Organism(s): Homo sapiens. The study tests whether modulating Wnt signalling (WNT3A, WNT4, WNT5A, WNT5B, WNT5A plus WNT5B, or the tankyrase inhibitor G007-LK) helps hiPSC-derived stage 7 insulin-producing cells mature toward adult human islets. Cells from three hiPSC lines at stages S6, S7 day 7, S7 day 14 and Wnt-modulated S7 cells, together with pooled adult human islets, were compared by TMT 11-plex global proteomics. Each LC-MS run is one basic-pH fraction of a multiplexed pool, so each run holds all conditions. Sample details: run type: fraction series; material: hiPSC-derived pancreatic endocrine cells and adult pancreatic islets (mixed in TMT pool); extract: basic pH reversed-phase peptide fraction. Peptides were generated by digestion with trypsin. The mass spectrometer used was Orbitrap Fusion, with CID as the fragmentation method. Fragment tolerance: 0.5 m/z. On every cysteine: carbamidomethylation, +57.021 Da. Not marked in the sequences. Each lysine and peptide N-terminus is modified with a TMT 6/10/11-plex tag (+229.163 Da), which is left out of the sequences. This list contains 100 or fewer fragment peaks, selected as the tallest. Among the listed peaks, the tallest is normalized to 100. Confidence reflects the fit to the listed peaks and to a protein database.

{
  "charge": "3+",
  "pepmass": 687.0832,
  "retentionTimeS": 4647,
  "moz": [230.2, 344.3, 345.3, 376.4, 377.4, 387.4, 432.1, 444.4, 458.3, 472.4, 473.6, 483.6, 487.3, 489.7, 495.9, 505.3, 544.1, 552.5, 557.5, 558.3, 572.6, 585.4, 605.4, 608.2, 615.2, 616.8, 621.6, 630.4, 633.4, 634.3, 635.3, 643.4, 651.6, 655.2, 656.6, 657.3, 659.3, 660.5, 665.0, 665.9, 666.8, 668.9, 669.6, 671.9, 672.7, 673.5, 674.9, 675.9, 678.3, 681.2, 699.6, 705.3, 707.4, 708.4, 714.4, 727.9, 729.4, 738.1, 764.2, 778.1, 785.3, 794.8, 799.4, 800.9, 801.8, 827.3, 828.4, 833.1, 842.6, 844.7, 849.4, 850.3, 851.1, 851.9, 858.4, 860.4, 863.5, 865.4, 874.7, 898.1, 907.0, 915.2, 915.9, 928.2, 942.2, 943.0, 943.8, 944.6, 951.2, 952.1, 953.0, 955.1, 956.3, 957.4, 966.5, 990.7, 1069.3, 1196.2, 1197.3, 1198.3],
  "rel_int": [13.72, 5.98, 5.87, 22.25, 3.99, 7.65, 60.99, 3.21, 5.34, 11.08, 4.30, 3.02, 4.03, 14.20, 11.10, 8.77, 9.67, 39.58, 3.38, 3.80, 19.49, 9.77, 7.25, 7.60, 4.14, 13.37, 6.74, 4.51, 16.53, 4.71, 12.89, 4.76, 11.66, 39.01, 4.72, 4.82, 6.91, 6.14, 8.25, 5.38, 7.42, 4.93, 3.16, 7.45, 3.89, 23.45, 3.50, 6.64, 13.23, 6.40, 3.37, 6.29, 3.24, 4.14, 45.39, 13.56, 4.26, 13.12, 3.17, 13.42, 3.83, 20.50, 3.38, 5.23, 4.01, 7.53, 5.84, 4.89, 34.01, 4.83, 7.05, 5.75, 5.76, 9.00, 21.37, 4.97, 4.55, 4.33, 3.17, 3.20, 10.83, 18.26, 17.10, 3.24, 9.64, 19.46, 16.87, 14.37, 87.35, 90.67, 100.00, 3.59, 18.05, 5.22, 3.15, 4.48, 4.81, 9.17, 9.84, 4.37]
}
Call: NQLELELKQEK
Posterior probability: 99%
Elemental formula: C83[13C]12H162N19[15N]3O27 | Error: -0.8 ppm | Share of listed intensity explained: 26% | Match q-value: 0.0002 | Residues whose order the peaks leave open: none
Identified fragments: 344.3 -> b1; 376.4 -> y1; 377.4 -> y1 M+1; 444.4 -> a2; 472.4 -> b2; 495.9 -> y4++; 505.3 -> y2; 552.5 -> y5++; 557.5 -> a3; 585.4 -> b3; 616.8 -> y6++; 633.4 -> y3; 634.3 -> y3 M+1; 673.5 -> y7++; 714.4 -> b4; 738.1 -> y8++; 778.1 -> b9++; 794.8 -> y9++; 842.6 -> b10++; 858.4 -> y10++; 990.7 -> y4